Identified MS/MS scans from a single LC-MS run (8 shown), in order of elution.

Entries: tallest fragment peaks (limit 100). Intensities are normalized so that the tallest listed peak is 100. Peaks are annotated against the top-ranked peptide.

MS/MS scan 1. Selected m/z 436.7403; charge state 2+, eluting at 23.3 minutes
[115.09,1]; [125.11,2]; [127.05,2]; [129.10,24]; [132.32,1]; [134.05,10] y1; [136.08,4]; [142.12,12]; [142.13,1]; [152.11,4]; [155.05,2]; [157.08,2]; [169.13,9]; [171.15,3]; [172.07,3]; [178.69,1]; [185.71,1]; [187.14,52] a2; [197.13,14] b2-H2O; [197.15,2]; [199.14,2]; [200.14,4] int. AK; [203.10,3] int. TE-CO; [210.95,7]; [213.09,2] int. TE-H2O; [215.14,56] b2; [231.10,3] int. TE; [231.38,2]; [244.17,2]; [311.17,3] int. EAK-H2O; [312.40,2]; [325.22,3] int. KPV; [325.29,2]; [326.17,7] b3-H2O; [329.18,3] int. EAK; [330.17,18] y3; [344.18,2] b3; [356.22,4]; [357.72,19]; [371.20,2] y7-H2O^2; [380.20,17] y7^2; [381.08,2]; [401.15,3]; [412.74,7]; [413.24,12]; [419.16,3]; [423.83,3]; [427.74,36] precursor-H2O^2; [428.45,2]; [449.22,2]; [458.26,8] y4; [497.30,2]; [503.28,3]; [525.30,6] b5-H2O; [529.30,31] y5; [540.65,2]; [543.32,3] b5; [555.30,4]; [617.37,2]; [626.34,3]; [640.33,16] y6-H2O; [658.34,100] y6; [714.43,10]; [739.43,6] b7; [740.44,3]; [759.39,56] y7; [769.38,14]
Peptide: LTEAKPVD
Match probability: 99%
Modifications: none
Bonds covered: 6 of 7

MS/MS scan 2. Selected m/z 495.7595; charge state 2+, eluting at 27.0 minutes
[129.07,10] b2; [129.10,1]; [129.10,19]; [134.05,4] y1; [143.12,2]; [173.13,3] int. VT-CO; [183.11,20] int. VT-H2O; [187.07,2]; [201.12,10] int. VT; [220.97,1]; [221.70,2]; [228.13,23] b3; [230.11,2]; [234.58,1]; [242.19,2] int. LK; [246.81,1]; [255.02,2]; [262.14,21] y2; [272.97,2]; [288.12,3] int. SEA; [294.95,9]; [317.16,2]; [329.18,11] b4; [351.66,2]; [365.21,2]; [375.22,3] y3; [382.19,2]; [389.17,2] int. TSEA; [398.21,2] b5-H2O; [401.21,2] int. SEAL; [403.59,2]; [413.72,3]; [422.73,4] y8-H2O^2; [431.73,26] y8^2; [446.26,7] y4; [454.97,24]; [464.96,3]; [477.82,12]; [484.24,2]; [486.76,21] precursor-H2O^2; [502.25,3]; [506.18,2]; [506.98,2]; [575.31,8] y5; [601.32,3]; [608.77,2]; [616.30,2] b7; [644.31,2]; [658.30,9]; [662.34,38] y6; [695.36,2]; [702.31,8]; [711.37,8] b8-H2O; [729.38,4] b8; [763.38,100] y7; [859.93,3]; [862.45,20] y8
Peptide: GAVTSEALKD
Match probability: 99%
Modifications: none
Bonds covered: 8 of 9

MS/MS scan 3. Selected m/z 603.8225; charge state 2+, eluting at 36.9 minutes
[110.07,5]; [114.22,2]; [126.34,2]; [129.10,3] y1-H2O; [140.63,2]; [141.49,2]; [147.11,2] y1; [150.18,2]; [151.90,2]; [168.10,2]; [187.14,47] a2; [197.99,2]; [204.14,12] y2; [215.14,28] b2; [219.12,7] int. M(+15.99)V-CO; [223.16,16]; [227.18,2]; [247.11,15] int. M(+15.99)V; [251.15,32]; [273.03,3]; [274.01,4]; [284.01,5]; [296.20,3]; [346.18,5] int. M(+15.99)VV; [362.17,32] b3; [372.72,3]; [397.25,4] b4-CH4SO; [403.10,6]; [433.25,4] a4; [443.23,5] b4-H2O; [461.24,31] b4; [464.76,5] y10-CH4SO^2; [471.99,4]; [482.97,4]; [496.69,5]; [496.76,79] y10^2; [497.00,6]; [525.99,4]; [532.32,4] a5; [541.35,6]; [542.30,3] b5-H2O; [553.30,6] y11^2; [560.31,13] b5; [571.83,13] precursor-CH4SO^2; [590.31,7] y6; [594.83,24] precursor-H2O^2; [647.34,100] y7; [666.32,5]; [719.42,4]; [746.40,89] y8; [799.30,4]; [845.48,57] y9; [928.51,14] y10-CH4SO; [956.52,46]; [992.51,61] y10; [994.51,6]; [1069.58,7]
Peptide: TLM(+15.99)VVGESGLGK
Match probability: 99%
Modifications: oxidation on M3
Bonds covered: 8 of 11

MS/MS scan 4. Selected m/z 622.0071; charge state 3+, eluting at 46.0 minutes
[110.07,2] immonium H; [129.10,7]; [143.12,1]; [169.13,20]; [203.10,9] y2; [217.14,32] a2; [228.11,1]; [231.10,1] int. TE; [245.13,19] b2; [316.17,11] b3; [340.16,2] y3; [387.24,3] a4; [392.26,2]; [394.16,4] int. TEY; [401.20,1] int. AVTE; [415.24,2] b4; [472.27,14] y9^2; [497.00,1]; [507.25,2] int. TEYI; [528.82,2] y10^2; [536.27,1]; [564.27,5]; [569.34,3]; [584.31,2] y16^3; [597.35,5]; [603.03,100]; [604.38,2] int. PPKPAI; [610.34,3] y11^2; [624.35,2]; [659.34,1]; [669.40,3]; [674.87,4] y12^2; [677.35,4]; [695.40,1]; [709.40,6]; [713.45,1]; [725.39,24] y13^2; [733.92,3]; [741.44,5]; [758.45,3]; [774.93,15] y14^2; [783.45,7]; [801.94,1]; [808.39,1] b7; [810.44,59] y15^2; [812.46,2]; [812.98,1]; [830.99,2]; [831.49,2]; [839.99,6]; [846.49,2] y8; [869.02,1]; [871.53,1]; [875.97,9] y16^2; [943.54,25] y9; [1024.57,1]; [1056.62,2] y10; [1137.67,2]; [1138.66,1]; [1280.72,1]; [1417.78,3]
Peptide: LMAVTEYIPPKPAIHPS
Match probability: 99%
Modifications: none
Bonds covered: 11 of 16

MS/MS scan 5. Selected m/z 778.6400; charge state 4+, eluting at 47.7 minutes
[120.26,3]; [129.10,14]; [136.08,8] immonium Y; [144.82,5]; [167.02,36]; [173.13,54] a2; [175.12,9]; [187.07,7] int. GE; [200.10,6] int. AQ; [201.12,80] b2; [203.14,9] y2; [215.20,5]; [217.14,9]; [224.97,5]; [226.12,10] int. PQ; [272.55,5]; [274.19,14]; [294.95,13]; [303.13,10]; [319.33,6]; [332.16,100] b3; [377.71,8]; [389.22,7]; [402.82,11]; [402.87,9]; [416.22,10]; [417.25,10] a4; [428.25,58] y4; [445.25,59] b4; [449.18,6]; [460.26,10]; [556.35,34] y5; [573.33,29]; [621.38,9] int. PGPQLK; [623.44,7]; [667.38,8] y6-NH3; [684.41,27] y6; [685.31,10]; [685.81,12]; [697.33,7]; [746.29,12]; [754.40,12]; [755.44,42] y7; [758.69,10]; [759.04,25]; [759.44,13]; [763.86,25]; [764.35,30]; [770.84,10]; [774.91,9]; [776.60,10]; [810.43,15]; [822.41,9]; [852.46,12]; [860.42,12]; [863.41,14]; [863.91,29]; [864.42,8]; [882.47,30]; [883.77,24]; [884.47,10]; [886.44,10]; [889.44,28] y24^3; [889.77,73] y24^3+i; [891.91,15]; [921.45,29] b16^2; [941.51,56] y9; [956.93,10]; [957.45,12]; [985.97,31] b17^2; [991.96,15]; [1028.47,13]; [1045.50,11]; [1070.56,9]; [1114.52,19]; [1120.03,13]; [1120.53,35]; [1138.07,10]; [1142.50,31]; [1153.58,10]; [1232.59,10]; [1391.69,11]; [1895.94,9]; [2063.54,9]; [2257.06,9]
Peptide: TVMIPGPQLKPEEEYEEAQGEAQKPQLA picked at isotope +1
Match probability: 85%
Runners-up: TVMIPGPQLKPEEEYEEAQ(+0.98)GEAQKPQLA, probability 5%
The extra dalton could be deamidation or an isotope peak.
Modifications: none
Bonds covered: 11 of 27

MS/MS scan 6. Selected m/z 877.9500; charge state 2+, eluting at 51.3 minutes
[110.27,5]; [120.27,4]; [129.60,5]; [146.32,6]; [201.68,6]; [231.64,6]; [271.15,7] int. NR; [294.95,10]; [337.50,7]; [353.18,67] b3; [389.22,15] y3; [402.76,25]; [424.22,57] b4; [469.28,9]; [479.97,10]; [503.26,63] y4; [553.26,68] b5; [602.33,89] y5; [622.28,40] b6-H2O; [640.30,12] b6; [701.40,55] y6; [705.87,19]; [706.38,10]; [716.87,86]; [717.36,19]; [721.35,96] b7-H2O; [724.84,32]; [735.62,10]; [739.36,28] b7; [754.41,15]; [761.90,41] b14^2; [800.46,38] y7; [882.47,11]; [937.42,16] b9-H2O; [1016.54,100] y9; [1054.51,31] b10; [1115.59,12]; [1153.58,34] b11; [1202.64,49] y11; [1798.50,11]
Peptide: (-17.03)-QLQAESVSEVVVNRVD
Match probability: 99%
Modifications: cyclisation to pyroglutamate on the N-terminus
Bonds covered: 11 of 15

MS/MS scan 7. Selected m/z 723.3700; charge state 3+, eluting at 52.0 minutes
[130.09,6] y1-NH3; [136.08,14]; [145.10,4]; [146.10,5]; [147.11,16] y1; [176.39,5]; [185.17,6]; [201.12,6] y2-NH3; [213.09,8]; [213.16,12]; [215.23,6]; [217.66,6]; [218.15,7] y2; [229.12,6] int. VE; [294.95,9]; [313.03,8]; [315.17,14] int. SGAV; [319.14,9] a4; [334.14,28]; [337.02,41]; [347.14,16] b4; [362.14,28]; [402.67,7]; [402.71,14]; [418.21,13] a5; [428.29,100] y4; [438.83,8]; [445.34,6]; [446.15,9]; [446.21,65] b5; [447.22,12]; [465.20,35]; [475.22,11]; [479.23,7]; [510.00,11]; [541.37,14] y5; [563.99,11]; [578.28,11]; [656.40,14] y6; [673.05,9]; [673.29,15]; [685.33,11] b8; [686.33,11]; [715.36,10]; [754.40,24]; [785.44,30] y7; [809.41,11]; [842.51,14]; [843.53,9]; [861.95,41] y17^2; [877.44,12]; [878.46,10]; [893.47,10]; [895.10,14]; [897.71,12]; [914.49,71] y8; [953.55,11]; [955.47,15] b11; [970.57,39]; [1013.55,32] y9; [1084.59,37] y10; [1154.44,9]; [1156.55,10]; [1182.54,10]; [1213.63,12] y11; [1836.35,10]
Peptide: MSGAVPAAAAQEAVEEDIPIAK
Match probability: 99%
Modifications: none
Bonds covered: 13 of 21

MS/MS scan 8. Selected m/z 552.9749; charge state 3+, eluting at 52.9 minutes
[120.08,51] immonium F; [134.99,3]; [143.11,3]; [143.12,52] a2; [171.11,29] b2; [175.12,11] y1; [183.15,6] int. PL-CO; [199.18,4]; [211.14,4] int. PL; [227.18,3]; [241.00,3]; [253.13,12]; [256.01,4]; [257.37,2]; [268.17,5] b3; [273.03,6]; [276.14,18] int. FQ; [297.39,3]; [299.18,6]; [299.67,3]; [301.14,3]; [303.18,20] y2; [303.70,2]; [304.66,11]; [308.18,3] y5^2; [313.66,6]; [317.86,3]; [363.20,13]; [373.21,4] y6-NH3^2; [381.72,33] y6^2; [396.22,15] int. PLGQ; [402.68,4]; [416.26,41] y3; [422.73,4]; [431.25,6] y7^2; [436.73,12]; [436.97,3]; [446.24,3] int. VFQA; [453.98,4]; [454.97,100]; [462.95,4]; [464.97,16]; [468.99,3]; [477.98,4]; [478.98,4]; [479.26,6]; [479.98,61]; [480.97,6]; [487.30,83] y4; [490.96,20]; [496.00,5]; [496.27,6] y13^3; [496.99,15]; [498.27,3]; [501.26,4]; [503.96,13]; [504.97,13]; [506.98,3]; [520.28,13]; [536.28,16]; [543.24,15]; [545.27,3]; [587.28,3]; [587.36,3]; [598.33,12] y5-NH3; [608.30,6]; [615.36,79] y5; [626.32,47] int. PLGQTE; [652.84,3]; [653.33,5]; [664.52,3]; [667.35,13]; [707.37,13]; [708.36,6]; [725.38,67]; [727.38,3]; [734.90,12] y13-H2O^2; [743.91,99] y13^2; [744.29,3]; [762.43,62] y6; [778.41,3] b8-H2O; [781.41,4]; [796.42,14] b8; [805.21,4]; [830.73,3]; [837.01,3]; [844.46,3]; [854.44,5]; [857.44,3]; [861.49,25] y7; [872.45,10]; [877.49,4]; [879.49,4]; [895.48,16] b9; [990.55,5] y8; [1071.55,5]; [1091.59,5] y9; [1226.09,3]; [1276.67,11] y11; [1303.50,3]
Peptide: AVPLGQTEVFQALQR
Match probability: 99%
Modifications: none
Bonds covered: 12 of 14

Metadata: organism=Homo sapiens. Fragmentation technique: HCD.